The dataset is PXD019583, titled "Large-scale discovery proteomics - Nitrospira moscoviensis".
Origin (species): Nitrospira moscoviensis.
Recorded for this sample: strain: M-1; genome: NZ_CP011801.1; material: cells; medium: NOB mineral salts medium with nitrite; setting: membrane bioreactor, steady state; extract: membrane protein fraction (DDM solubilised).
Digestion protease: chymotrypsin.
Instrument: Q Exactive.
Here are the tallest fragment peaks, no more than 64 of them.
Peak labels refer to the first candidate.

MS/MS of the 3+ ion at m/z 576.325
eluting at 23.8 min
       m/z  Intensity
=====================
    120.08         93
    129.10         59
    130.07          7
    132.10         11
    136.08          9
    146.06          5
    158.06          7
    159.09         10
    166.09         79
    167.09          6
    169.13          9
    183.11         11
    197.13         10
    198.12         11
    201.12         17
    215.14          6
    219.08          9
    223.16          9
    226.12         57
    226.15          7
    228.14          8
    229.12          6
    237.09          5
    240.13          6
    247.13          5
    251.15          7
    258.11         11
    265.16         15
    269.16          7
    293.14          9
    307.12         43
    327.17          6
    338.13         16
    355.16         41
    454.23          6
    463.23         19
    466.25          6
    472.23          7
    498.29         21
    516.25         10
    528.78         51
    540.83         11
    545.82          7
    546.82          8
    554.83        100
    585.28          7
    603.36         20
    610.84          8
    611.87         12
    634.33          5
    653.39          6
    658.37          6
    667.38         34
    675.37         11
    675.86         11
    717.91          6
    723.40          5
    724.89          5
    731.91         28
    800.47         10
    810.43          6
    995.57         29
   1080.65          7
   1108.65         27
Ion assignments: imm(F) (120.08) | y(1) (166.09) | y(1) iso1 (167.09) | internal TV-18 (183.11) | internal PQ-28 (198.12) | internal TV (201.12) | internal PQ (226.12) | internal DL (229.12) | b(2) (240.13) | internal QE (258.11) | y(2) (265.16) | internal PQE (355.16) | internal DLPQ (454.23) | b(9)^2 (498.29) | b(10)-18^2 (545.82) | b(10)^2 (554.83) | b(11)^2 (603.36) | b(12)-18^2 (658.37) | b(12)^2 (667.38) | b(13)^2 (731.91) | b(9) (995.57) | a(10) (1080.65) | b(10) (1108.65)
Assignment: [Gln->pyro-Glu]-QKRKVGTVDLPQEVF, 99%
Mods: cyclisation to pyroglutamate on the N-terminus
Explained intensity: 58%
Bond coverage: 7 of 14
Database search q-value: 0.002
From protein: Large ribosomal subunit protein uL4 (rplD, A0A0K2G9L7)
Residues: 10-24
Species: Nitrospira moscoviensis
Order taken from the database: Q1-K2, R3-D9